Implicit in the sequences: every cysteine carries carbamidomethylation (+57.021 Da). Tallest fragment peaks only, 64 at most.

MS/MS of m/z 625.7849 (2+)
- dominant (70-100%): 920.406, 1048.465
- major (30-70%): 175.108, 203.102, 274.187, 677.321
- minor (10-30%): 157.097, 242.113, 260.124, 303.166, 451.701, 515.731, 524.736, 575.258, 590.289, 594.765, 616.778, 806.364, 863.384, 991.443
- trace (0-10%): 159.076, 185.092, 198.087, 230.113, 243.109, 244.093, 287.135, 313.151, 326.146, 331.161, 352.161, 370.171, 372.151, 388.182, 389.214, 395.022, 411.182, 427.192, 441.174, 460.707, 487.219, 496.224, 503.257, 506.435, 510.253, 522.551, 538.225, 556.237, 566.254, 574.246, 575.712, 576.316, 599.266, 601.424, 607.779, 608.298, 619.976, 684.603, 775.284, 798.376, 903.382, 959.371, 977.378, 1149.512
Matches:
1) TTGAGGESSNDVR, probability 99%
Theoretical neutral mass: 1249.5535 Da; Bond coverage: 11 of 12; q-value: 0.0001; Source protein: AP2 domain transcription factor AP2VIIb-3 (AP2VIIB3, S8GBD9); Residues: 1477-1489; Organism: Toxoplasma gondii; Order not shown by the fragments: V12-R13
Interpreted peaks:
internal-TG: 159.076
a2: 175.108
b2-H2O: 185.092
b2: 203.102
internal-TGA: 230.113
b3-H2O: 242.113
internal-GAGG: 243.109
internal-GGE: 244.093
b3: 260.124
y2: 274.187
internal-TGAG: 287.135
a4: 303.166
b4-H2O: 313.151
b4: 331.161
b5-H2O: 370.171
b5: 388.182
y3: 389.214
b6-H2O: 427.192
y9-H2O^2: 451.701
y9^2: 460.707
y10-H2O^2: 487.219
y10^2: 496.224
y4: 503.257
y11-H2O^2: 515.731
y11^2: 524.736
b7-H2O: 556.237
y12-H2O^2: 566.254
b7: 574.246
y12^2: 575.258
y5: 590.289
precursor-H2O^2: 616.778
y6: 677.321
y7: 806.364
y8: 863.384
y9-NH3: 903.382
y9: 920.406
b11-H2O: 959.371
b11: 977.378
y10: 991.443
y11: 1048.465
y12: 1149.512

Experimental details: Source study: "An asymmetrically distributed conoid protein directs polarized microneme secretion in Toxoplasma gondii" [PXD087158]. Sample from Toxoplasma gondii ME49. The sample: extract: streptavidin enrichment of biotinylated proteins, in-gel tryptic digest. Protein digestion was performed with trypsin.